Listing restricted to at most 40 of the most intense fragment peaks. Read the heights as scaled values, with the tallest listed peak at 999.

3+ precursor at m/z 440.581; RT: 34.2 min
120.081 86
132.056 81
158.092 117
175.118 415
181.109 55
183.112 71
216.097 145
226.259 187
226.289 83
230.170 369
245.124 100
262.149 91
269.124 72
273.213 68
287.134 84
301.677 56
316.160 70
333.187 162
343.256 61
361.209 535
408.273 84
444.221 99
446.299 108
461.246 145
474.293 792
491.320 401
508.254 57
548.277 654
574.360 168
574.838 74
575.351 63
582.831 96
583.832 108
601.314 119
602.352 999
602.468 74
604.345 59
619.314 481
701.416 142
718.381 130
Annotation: b3 at 602.352; b2 at 474.293; y5 at 548.277; b1 at 361.209; y6 at 619.314; y1 at 175.118; cleaved tag at 230.170; a3 at 574.360; y3 at 333.187; int(SQ) at 216.097; y4 at 461.246; b4 at 701.416; y7 at 718.381; y1-NH3 at 158.092; a2 at 446.299; y2-NH3 at 245.124; y4-NH3 at 444.221; y2 at 262.149; int(ASQ) at 287.134; int(ASQ-H2O) at 269.124; y3-NH3 at 316.160
Potential peptides:
  (+229.16)-MLQVASQASR, probability 99%
PTMs: a TMT 6/10/11-plex tag on the N-terminus | Elemental formula: C52[13C]4H99N16[15N]O17S | Theoretical neutral mass: 1318.7230 Da | Explained intensity: 76% | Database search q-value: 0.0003 | Protein's organism: Homo sapiens | Precursor neutral mass: 1318.721 Da | Order not fixed by the main ion series: none

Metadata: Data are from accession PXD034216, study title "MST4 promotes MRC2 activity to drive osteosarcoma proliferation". The analysed material came from Homo sapiens. Sample details: strain: SaOS-2; material: osteosarcoma cells; tmt mix: MST4 overexpression and empty vector control, three replicates each. Digestion enzyme: trypsin. Instrument and fragmentation method: Orbitrap Fusion, HCD.